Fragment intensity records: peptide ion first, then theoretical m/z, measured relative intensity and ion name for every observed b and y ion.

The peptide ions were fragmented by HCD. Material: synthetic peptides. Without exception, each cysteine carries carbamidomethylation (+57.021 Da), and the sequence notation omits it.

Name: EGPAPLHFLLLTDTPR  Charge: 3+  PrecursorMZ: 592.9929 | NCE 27
175.119;1 y1
187.071;3 b2
272.172;5 y2
284.124;2 b3
295.151;9 y5++
351.693;9 y6++
355.161;1 b4
373.219;24 y3
408.235;1 y7++
481.758;5 b9++
488.246;35 y4
538.300;5 b10++
589.294;100 y5
594.842;1 b11++
606.840;17 y10++
663.382;4 y11++
702.378;61 y6
711.909;78 y12++
747.427;12 y13++
795.954;15 y14++
815.462;25 y7
824.464;6 y15++
849.425;1 b8
928.546;7 y8
962.509;5 b9
1075.615;14 y9
1212.674;1 y10

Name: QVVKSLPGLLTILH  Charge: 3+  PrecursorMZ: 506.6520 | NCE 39
156.077;100 y1
228.134;7 b2
269.161;48 y2
327.203;5 b3
382.245;13 y3
432.271;6 y8++
455.298;1 b4
483.293;26 y4
542.330;2 b5
596.377;14 y5
655.414;2 b6
709.461;3 y6
766.482;6 y7
809.488;1 b8
863.535;5 y8

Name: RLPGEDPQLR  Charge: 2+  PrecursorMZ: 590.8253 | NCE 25
175.119;4 y1
270.192;2 b2
456.233;2 y8++
513.314;100 y4
553.309;3 b5
628.341;2 y5
668.336;94 b6
893.448;1 b8
911.458;3 y8
1006.532;2 b9
1024.542;2 y9